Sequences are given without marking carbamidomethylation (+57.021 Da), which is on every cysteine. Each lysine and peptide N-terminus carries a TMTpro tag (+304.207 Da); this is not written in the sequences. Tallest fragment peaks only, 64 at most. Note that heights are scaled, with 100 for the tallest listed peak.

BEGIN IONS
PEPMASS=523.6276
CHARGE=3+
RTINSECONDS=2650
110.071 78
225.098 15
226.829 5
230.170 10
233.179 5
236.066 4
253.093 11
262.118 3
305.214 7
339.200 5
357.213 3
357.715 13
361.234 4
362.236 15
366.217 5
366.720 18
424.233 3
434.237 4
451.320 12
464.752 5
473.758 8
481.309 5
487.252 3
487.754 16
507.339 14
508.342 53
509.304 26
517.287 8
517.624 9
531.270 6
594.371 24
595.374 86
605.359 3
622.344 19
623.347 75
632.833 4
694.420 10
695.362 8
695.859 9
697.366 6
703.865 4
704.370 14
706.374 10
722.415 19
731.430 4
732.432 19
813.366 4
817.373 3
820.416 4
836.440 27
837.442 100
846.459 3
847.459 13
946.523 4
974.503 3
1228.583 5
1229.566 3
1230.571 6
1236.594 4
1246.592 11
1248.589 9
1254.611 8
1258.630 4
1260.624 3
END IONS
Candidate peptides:
#1 GFNVDHSGK (0.99)
Molecular formula: C57[13C]14H111N15[15N]4O20; Calculated monoisotopic mass: 1567.8604 Da; Precursor error: +0.4 ppm; Share of listed intensity explained: 69%; Bonds covered: 8 of 8; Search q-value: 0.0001; Precursor neutral mass: 1567.861 Da; Residues the ladder does not order: none
Annotated peaks:
m/z 110.071: immonium H
m/z 225.098: HS internal
m/z 253.093: DH internal
m/z 262.118: FN internal
m/z 305.214: intact tag
m/z 357.715: y4-H2O++
m/z 362.236: b1
m/z 366.720: y4++
m/z 424.233: y5++
m/z 451.320: y1
m/z 481.309: a2
m/z 487.754: b6++
m/z 508.342: y2
m/z 509.304: b2
m/z 517.624: parent-H2O+++
m/z 531.270: b7++
m/z 595.374: y3
m/z 623.347: b3
m/z 694.420: a4
m/z 722.415: b4
m/z 732.432: y4
m/z 820.416: b5-NH3
m/z 837.442: b5
m/z 847.459: y5
m/z 946.523: y6
m/z 974.503: b6

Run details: The peptides result from digestion with trypsin. Note that the instrument was Orbitrap Fusion Lumos.